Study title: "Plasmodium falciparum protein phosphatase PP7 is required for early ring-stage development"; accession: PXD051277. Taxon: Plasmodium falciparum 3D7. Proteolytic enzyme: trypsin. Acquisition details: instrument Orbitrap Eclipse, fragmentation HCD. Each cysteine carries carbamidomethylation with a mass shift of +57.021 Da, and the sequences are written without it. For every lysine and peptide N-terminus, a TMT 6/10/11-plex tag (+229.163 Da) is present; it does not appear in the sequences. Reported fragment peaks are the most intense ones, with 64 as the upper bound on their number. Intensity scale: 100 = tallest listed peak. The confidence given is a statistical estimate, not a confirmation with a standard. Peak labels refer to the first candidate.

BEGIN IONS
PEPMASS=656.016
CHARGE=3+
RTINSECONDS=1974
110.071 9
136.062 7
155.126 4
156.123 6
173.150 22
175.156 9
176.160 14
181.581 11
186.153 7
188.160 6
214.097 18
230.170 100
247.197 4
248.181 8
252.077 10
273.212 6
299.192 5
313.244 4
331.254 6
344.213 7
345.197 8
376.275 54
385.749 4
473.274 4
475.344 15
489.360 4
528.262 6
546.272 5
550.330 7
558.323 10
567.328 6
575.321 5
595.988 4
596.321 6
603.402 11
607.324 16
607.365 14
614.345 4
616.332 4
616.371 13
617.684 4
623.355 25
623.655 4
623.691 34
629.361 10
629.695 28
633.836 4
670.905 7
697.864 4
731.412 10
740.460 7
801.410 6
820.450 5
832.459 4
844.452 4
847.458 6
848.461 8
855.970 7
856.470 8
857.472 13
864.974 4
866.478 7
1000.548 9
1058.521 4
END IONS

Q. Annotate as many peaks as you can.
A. 376.275 y1 +K; 475.344 y2 +V; 603.402 y3 +Q; 740.460 y4 +H; 670.905 y7 2+ +KNE; 528.262 b3-H3PO4; 623.355 p-H3PO4 3+; 110.071 imm(H); 230.170 intact tag; 623.691 p-H3PO4 3+ M+1

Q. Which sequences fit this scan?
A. S[+79.9663]NDKNEHQVK (99%)

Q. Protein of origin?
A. E3 ubiquitin-protein ligase, putative (PF3D7_1004300, Q8IJZ4), residues 927 to 936.

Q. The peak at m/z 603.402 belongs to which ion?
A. m/z 603.402, ion y3, the last 3 residues (QVK), charge 1+.